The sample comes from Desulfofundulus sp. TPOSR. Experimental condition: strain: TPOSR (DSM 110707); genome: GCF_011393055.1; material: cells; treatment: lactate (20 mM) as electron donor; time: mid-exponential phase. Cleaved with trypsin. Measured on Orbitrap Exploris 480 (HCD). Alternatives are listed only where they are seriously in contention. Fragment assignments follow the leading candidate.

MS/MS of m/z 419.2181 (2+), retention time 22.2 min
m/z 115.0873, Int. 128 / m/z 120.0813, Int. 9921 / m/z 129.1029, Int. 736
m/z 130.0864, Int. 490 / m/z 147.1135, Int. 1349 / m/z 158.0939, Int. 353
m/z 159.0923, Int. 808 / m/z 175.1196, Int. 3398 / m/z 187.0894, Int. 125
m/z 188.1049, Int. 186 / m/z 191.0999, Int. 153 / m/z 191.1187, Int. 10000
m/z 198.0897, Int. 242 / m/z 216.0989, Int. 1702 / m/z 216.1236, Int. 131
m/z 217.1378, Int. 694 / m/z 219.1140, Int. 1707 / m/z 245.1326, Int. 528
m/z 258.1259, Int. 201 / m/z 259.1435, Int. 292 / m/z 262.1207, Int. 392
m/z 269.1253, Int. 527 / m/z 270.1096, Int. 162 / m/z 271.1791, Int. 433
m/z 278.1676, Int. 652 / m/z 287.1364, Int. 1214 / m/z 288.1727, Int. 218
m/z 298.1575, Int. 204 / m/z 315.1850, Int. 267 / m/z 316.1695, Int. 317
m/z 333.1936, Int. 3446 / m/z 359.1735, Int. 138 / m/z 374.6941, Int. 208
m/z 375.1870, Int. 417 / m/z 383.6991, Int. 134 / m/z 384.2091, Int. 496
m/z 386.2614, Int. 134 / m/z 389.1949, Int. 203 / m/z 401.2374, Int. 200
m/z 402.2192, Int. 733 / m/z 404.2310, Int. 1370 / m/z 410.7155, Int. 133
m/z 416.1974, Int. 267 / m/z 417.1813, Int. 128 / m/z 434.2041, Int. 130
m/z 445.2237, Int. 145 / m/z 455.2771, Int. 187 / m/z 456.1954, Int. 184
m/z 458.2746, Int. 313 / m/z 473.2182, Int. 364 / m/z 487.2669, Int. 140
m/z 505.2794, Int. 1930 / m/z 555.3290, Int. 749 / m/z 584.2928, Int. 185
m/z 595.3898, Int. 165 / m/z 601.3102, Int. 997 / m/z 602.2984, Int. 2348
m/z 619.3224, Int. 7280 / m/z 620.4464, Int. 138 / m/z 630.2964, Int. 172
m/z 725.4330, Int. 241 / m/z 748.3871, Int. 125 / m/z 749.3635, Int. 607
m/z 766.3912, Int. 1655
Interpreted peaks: [(120.0813, "immonium F"), (129.1029, "y1-H2O"), (130.0864, "y1-NH3"), (147.1135, "y1"), (159.0923, "immonium W"), (188.1049, "internal-NT-CO"), (191.1187, "a2"), (198.0897, "internal-NT-H2O"), (216.0989, "internal-NT"), (219.1140, "b2"), (258.1259, "internal-AW"), (262.1207, "internal-FN"), (269.1253, "internal-NTA-H2O"), (287.1364, "internal-NTA"), (315.1850, "y2-H2O"), (316.1695, "y2-NH3"), (333.1936, "y2"), (359.1735, "internal-TAW"), (374.6941, "y6-H2O++"), (375.1870, "y6-NH3++"), (383.6991, "y6++"), (404.2310, "y3"), (416.1974, "b4-H2O"), (417.1813, "b4-NH3"), (434.2041, "b4"), (473.2182, "internal-NTAW"), (487.2669, "y4-H2O"), (505.2794, "y4"), (601.3102, "y5-H2O"), (602.2984, "y5-NH3"), (619.3224, "y5"), (748.3871, "y6-H2O"), (749.3635, "y6-NH3"), (766.3912, "y6")]
Best hit: AFNTAWK
Reliability: 0.99
Could also be: none close
Modified residues: none | Calculated monoisotopic mass: 836.4181 Da | Mass error: +4.2 ppm | Matched intensity: 81% | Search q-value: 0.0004 | Order taken from the database: none